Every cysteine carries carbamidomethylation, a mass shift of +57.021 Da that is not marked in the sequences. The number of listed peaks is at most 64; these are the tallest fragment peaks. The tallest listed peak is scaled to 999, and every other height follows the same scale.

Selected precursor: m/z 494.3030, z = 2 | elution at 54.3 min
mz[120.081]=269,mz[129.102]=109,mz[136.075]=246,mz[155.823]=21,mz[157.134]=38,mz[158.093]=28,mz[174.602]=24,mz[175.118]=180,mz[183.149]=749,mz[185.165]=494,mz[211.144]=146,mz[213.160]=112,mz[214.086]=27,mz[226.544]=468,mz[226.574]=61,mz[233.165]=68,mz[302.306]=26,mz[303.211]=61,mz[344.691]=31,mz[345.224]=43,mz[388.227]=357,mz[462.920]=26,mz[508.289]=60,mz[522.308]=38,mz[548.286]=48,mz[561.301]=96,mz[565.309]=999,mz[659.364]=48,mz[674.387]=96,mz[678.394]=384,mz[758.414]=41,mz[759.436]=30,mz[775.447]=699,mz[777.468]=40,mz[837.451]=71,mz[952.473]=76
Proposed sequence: LVPIGYGIR
P(correct): 99%
Close rivals: none close
Theoretical neutral mass: 986.5913 Da; Precursor error: +0.1 ppm; Matched intensity: 73%; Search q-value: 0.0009; Measured neutral mass: 986.591 Da
Peaks accounted for: 136.075 is imm Y; 158.093 is y1-NH3; 175.118 is y1; 183.149 is internal PI-CO; 185.165 is a2; 211.144 is internal PI; 213.160 is b2; 345.224 is y3; 388.227 is y7++; 508.289 is y4; 548.286 is y5-NH3; 565.309 is y5; 678.394 is y6; 758.414 is y7-NH3; 775.447 is y7

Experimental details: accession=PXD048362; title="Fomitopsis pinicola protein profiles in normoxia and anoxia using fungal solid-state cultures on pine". Origin (species): Fomitopsis pinicola. Digestion protease: trypsin. What were the spectra measured on? Orbitrap Exploris 480.